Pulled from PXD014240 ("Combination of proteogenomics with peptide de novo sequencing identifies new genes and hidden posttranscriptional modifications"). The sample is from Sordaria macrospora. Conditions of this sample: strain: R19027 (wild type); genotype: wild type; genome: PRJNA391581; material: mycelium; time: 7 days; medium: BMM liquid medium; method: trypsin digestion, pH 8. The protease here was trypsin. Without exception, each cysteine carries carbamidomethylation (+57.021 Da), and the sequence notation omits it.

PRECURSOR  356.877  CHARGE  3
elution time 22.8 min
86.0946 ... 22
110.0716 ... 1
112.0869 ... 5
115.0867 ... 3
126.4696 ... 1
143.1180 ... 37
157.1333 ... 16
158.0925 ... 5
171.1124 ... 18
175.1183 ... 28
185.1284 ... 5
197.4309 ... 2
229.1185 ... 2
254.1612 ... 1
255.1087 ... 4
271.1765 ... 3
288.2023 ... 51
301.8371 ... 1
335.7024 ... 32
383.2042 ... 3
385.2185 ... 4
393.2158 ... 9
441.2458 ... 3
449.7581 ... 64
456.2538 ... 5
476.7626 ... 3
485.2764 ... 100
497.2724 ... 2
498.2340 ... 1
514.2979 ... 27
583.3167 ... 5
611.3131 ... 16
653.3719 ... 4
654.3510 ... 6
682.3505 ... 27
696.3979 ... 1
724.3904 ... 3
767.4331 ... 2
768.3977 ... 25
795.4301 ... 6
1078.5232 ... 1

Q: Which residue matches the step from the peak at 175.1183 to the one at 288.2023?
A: The distance between the peaks is 113.0840, which fits the residue mass of leucine or isoleucine (L/I), 113.0841.

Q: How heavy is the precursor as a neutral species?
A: Using (m/z − 1.00728) × 3, the mass is 1067.609 Da.

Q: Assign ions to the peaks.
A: 175.1183: y1; 288.2023: y2; 514.2979: y4; 335.7024: y5++; 393.2158: y6++; 449.7581: y7++; 485.2764: y8++; 171.1124: b2; 158.0925: y1-NH3; 271.1765: y2-NH3; 497.2724: y4-NH3; 653.3719: y5-NH3; 768.3977: y6-NH3; 441.2458: y7-NH3++; 476.7626: y8-NH3++; 143.1180: a2; 157.1333: internal AL-CO; 185.1284: internal AL; 229.1185: internal LD; 254.1612: internal RP; 383.2042: internal RPE; 385.2185: internal LDR; 456.2538: internal ALDR; 86.0946: L/I immonium; 112.0869: R-NH3 immonium

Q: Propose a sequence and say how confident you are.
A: VALDRPELR
Conf.: 99%
Runners-up: n/a

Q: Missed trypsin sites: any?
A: No missed cleavages.

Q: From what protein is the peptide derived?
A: Trehalase (SMACR_04377, A0A8S8ZK28), residues 226 to 234.

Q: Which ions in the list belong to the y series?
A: y1, y2, y4, y5, y6, y7 and y8.